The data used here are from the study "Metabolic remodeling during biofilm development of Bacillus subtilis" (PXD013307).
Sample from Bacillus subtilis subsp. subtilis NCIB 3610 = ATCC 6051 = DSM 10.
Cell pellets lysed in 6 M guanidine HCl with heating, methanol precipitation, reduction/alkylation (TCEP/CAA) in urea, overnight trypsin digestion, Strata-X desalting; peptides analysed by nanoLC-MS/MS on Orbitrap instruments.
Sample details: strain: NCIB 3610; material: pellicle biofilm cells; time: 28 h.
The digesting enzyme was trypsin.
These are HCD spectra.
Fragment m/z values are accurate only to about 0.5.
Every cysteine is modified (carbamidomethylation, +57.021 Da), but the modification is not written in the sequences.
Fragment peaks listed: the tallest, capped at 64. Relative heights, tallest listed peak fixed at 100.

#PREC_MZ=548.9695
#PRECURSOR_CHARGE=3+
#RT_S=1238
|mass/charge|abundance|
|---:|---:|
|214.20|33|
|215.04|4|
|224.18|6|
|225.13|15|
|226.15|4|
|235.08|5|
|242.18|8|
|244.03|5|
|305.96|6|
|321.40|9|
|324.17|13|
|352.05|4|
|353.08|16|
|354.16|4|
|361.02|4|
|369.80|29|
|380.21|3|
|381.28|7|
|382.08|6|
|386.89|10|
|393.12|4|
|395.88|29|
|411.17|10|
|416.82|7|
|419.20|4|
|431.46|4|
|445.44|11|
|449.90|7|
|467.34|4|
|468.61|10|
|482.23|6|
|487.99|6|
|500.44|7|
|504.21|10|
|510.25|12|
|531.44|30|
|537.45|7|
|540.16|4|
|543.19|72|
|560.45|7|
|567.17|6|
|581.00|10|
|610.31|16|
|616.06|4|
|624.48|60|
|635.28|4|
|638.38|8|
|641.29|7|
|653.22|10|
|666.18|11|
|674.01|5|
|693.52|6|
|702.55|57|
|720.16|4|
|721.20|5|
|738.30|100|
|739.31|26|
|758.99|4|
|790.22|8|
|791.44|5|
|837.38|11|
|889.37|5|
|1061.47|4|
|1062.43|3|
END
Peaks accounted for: y4 504.21, y5 +H 641.29, y5(2+) 321.40, y6 +P 738.30, y6(2+) 369.80, y7 +V 837.38, y7(2+) 419.20, y8(2+) +H 487.99, y9 +S 1061.47, y9(2+) 531.44, y10(2+) +V 581.00, y11(2+) +S 624.48, y12(2+) +V 674.01, y13(2+) +G 702.55, y13(3+) 468.61, y14(2+) +I 758.99, b2 +QI 242.18, b2-NH3 225.13, b4-H2O 380.21, b7-H2O 653.22, b8-H2O(2+) 395.88, b9-H2O 889.37, b9-H2O(2+) 445.44, a2 214.20, prec-H2O(3+) 543.19, y6 13C 739.31
Assignment: QIGVSVSHVPHSNRK (near certain)
Mods: none | Formula: C70H117N25O21 | Monoisotopic mass: 1643.8856 Da | Precursor error: +0.7 ppm | Share of listed intensity explained: 69% | Protein match: Uncharacterized protein YqaP (yqaP, P45913) | Protein positions: 16-30 | Organism: Bacillus subtilis